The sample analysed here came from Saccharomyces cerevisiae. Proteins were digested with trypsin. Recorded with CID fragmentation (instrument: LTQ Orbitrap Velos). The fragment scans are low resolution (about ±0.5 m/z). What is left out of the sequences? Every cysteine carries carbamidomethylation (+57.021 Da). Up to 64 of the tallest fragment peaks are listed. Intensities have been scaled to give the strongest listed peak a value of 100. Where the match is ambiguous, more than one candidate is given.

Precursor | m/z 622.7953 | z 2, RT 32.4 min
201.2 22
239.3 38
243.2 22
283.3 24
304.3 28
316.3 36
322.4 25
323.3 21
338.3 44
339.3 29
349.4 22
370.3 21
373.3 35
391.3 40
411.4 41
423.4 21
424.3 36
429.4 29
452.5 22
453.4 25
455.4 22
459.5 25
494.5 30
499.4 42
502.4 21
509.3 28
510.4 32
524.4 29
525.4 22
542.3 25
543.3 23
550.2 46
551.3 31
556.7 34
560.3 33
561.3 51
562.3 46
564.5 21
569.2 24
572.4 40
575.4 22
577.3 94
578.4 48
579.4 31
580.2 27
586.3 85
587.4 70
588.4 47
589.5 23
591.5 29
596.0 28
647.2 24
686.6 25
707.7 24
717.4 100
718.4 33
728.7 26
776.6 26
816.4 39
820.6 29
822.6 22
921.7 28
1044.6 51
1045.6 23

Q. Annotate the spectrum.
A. b2 (201.2), b3 (316.3), y3-NH3 (322.4), b4-H2O (411.4), b4 (429.4), y4 (499.4), b5-H2O (510.4), y10 2+ (572.4), y5 (586.3), y6 (717.4), y6 13C (718.4), y7 (816.4), y9 (1044.6), y9 13C (1045.6)

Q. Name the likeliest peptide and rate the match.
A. TVDLVMSCGEK[Label:13C(6)] (good)

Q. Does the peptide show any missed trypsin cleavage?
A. There are none.

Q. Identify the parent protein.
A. Aspartokinase (HOM3, P10869), residues 138 to 148.